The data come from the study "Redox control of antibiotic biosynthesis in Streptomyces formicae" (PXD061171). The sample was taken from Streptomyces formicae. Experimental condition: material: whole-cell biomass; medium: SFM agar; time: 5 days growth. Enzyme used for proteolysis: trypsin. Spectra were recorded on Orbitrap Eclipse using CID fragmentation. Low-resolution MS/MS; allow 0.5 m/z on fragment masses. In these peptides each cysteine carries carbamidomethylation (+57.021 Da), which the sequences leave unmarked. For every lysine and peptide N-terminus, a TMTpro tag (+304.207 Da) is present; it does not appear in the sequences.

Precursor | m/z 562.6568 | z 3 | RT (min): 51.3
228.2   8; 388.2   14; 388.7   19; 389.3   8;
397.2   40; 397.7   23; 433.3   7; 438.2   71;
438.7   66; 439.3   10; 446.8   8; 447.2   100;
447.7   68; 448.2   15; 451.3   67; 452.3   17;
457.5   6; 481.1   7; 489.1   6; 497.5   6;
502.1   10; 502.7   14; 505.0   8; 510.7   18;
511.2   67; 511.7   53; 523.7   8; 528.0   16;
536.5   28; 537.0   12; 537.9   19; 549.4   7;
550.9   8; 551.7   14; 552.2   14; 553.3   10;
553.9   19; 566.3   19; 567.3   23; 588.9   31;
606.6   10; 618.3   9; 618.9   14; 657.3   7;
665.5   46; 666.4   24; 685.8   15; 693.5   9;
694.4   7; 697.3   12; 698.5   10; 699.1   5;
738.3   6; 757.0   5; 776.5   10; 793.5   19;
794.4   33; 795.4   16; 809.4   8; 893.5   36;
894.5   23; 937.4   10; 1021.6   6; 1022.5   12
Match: TTGETVQVDK
Match probability: 0.99
Mods: only the fixed ones | Chemical formula: C60[13C]14H126N14[15N]4O25 | Share of listed intensity explained: 43% | Cleavages seen: 6 of 9 | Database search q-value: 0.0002 | Protein's organism: Streptomyces formicae | Precursor neutral mass: 1684.949 Da | Stretches of unproven order: T1-E4
Ion assignments:
| m/z | ion |
|---|---|
| 451.3 | y(1) +K |
| 566.3 | y(2) +D |
| 665.5 | y(3) +V |
| 793.5 | y(4) +Q |
| 446.8 | y(5)^2+ +V |
| 497.5 | y(6)^2+ +T |
| 693.5 | b(4) |
| 794.4 | b(5) +T |
| 893.5 | b(6) +V |
| 447.7 | b(6)^2+ |
| 1021.6 | b(7) +Q |
| 511.2 | b(7)^2+ |
| 618.3 | b(9)^2+ +VD |
| 433.3 | y(1)-H2O |
| 549.4 | y(2)-NH3 |
| 438.2 | b(6)-H2O^2+ |
| 776.5 | y(4)-NH3 or b(5)-H2O |
| 452.3 | y(1) iso1 |
| 666.4 | y(3) iso1 |
| 795.4 | b(5) iso1 |
| 894.5 | b(6) iso1 |